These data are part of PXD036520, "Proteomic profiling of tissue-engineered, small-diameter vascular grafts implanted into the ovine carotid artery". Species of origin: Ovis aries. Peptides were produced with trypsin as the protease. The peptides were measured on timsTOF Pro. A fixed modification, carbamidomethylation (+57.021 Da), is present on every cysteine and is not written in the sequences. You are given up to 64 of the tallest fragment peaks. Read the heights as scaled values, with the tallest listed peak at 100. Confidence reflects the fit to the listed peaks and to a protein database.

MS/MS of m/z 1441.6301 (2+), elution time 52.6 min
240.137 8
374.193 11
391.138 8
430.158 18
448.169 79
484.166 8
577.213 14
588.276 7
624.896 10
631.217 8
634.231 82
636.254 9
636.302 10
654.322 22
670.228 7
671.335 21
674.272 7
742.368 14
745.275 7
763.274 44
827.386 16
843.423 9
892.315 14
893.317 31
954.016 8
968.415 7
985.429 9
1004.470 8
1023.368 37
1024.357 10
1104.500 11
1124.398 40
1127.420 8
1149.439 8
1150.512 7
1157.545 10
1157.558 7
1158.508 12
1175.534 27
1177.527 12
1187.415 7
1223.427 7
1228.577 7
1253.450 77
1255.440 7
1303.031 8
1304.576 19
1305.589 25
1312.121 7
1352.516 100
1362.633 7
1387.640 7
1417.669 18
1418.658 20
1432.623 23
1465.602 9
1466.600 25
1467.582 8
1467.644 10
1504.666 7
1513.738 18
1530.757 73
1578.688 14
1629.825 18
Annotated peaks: y5+ (448.169), y6+ (577.213), y7+ (634.231), y8+ (763.274), y9+ (892.315), y10+ (1023.368), y11+ (1124.398), y12+ (1253.450), y13+ (1352.516), y14+ (1465.602), y15+ (1578.688), b7+ (671.335), b8+ (742.368), b9+ (843.423), b11+ (1104.500), b12+ (1175.534), b13+ (1304.576), b14+ (1417.669), b15+ (1530.757), b16+ (1629.825), y5-H2O+ (430.158), y8-H2O+ (745.275), b7-NH3+ (654.322), b10-H2O+ (985.429), b12-H2O+ (1157.545), b12-NH3+ (1158.508), b15-NH3+ (1513.738), parent-H2O++ (1432.623), b13+ isotope (1305.589)
Proposed peptide: AVNSLGEATCTAELIVETMEEGEGEGGE
Certainty: 0.99
Other possibilities: none close
Chemical formula: C116H188N30O51S2
Monoisotopic mass: 2881.2481 Da
Bond coverage: 16 of 27
Measured neutral mass: 2881.246 Da